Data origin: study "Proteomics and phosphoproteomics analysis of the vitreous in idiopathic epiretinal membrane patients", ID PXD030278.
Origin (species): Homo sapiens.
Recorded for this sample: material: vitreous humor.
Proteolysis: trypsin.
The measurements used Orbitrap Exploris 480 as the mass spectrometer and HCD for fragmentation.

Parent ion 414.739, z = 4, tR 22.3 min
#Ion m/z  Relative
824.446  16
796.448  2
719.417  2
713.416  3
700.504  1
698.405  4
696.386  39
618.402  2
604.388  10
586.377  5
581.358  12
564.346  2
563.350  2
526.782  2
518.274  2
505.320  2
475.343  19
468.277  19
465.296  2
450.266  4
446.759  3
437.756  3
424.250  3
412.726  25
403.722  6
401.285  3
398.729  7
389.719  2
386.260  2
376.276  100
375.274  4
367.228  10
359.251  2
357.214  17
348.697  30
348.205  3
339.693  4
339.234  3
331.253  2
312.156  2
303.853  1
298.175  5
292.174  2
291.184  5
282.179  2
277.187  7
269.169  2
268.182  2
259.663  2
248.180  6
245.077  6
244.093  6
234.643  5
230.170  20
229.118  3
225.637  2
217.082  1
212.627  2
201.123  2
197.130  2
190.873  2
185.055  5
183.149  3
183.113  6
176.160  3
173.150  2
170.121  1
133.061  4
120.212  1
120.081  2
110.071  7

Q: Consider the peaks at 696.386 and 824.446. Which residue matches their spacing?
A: For a gap of 128.060, the match is glutamine (Q), with residue mass 128.059.

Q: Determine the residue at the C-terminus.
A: Lysine, written K.

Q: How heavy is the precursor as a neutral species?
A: Taking the proton mass 1.00728 off the m/z and then multiplying by 4 gives 1654.927 Da.

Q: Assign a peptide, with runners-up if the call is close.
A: [TMT6plex]-HTLN[Deamidated]QIDEVK[TMT6plex], probability 0.90 / [TMT6plex]-HTLNQ[Deamidated]IDEVK[TMT6plex], probability 0.05
The fragments leave the site open.

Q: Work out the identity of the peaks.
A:
110.071	imm H
201.123	internal LN[Deamidated]-CO
217.082	internal DE-CO
225.637	b(2)-H2O++
229.118	internal LN[Deamidated]
230.170	tag ion
234.643	b(2)++
244.093	internal N[Deamidated]Q
245.077	internal DE
282.179	b(3)-H2O++
291.184	b(3)++
339.234	a(1)
339.693	b(4)-H2O++
348.697	b(4)++
359.251	y(1)-NH3
367.228	b(1)
376.276	y(1)
403.722	b(5)-H2O++
412.726	b(5)++
450.266	b(2)-H2O
468.277	b(2)
475.343	y(2)
518.274	b(7)-NH3++
526.782	b(7)++
563.350	b(3)-H2O
581.358	b(3)
586.377	y(3)-H2O
604.388	y(3)
696.386	b(4)
719.417	y(4)
796.448	a(5)
824.446	b(5)

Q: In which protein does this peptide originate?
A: Alpha-2-HS-glycoprotein (AHSG, P02765), residues 58 to 67.

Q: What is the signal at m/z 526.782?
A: The signal at m/z 526.782 is annotated b(7)++: the first 7 residues (HTLNQID), charge 2+.